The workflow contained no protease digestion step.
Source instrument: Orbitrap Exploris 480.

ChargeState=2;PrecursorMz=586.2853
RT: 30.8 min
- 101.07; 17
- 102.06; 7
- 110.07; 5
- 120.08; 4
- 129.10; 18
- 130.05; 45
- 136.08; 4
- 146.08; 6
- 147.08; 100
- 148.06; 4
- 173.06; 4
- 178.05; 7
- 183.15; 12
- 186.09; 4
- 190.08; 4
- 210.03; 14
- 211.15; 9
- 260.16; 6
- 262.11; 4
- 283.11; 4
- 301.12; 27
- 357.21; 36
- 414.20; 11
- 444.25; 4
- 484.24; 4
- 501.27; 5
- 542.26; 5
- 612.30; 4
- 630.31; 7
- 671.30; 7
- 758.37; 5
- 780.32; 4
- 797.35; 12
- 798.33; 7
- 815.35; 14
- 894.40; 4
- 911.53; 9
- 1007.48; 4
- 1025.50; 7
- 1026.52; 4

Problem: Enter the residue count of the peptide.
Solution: Residues: 11.

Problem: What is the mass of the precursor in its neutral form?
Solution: Evaluating 2 × (m/z − 1.00728) gives 1170.556 Da.

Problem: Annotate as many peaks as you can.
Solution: 147.08 (y(1) +Q) | 260.16 (y(2) +I) | 357.21 (y(3) +P) | 444.25 (y(4) +S) | 501.27 (y(5) +G) | 630.31 (y(6) +E) | 758.37 (y(7) +Q) | 173.06 (b(2) +DG) | 301.12 (b(3) +Q) | 414.20 (b(4) +L) | 542.26 (b(5) +Q) | 671.30 (b(6) +E) | 815.35 (b(8) +GS) | 1025.50 (b(10) +PI) | 130.05 (y(1)-NH3) | 484.24 (y(5)-NH3) | 612.30 (y(6)-H2O) | 283.11 (b(3)-H2O) | 797.35 (b(8)-H2O) | 798.33 (b(8)-NH3) | 894.40 (b(9)-H2O) | 1007.48 (b(10)-H2O) | 183.15 (internal PI-CO) | 186.09 (internal GQ) | 211.15 (internal PI) | 101.07 (imm. Q) | 102.06 (imm. E)

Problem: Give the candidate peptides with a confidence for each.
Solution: DGQLQEGSPIQ
Match confidence: almost certain, 99%

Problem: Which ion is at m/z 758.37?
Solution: m/z 758.37 is y(7): the last 7 residues (QEGSPIQ), charge 1+.